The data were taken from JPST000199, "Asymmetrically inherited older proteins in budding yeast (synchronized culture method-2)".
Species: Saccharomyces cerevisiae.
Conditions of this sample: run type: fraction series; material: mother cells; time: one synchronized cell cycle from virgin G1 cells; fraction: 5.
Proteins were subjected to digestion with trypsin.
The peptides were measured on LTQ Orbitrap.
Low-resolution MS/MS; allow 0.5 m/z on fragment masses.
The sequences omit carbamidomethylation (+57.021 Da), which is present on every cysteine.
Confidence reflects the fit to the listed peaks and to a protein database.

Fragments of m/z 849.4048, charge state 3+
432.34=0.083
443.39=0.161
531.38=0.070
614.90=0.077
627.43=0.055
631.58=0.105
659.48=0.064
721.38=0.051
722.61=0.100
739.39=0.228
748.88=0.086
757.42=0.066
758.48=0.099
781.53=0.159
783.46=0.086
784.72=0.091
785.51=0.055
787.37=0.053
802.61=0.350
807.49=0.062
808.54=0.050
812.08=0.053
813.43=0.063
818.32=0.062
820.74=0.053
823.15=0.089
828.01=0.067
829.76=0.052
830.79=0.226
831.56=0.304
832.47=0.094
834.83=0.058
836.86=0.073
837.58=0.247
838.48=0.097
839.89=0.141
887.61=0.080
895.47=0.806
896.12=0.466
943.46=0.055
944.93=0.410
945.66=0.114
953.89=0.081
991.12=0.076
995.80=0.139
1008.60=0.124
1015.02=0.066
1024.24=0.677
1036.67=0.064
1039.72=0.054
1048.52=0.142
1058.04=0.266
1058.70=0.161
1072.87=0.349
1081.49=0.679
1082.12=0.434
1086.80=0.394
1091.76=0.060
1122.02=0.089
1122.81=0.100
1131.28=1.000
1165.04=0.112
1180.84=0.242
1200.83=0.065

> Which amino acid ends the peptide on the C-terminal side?
Lysine, i.e. K.

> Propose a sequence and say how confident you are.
{"GEVVDGTVVSCSQHGFEVQVGPMK": "confident, 99%"}

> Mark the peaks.
432.34	y4
531.38	y5 +V
659.48	y6 +Q
758.48	y7 +V
887.61	y8 +E
614.90	y11 2+ +HGF
722.61	y13 2+ +SQ
802.61	y14 2+ +C
995.80	y18 2+
1024.24	y19 2+ +G
1081.49	y20 2+ +D
1131.28	y21 2+ +V
1180.84	y22 2+ +V
757.42	b8
943.46	b10 +VS
1008.60	b19 2+
1058.04	b20 2+ +V
1086.80	b21 2+ +G
1200.83	b23 2+ +PM
1015.02	y19-H2O 2+
739.39	b8-H2O
830.79	b16 2+ or y23 3+
944.93	y17 2+ or b18 2+